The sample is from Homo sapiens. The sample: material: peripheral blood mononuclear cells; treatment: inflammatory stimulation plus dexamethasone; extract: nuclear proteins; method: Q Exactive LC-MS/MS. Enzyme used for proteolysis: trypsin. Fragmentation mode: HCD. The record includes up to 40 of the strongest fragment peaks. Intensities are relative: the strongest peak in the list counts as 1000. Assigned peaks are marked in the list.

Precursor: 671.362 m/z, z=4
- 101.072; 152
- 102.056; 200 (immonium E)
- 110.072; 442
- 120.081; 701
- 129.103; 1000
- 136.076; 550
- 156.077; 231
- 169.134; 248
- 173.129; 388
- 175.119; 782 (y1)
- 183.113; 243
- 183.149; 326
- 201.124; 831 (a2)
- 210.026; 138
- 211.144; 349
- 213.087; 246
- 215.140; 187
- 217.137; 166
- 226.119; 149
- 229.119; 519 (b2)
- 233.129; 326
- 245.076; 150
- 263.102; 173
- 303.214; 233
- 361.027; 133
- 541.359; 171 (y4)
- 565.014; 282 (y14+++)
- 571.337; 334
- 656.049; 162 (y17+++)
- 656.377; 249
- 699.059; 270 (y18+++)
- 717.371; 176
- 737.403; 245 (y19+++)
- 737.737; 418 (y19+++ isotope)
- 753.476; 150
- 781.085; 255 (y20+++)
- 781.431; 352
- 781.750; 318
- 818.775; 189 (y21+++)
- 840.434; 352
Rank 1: LDLMDEGTDARDVLENKLLPLRR, 0.90
Chemical formula: C114H196N34O38S; Monoisotopic mass: 2681.4170 Da; Explained intensity: 34%; Neutral mass: 2681.419 Da